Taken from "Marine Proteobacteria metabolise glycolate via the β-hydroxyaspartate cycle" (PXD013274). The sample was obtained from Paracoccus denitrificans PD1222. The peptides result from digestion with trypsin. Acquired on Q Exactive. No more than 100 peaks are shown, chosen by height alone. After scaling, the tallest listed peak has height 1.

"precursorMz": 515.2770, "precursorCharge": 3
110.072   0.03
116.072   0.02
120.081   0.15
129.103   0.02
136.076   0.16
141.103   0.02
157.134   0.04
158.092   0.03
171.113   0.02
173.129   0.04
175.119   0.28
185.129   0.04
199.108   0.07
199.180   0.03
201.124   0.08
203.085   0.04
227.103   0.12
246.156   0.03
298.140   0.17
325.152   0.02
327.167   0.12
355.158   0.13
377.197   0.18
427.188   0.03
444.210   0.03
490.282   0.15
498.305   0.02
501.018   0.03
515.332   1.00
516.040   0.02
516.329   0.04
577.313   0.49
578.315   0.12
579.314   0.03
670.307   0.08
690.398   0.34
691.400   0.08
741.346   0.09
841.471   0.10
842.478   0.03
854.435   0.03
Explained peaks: 175.119 (y1 +R) | 246.156 (y2 +A) | 377.197 (y3 +M) | 490.282 (y4 +L) | 577.313 (y5 +S) | 690.398 (y6 +L) | 444.210 (b5) | 670.307 (b7 +PE) | 741.346 (b8 +A) | 854.435 (b9 +L) | 158.092 (y1-NH3) | 355.158 (b4-H2O) | 157.134 (int AL-CO) | 171.113 (int VA) | 173.129 (int LS-CO) | 185.129 (int AL) | 199.108 (int PE-CO) | 201.124 (int LS) | 203.085 (int MA) | 227.103 (int PE) | 298.140 (int APE) | 578.315 (y5 iso1) | 579.314 (y5 iso2) | 691.400 (y6 iso1)
Assignment: ESGVAPEALLSLMAR
Match confidence: confident
Mods: none
Precursor error: +1.0 ppm
Bonds covered: 9 of 14
Protein match: Glutamate--tRNA ligase 1 (gltX1, A1B0F1)
Position in protein: 254-268
Taxon: Paracoccus denitrificans
Neutral mass: 1542.809 Da
Order not shown by the fragments: E1-A5, P6-E7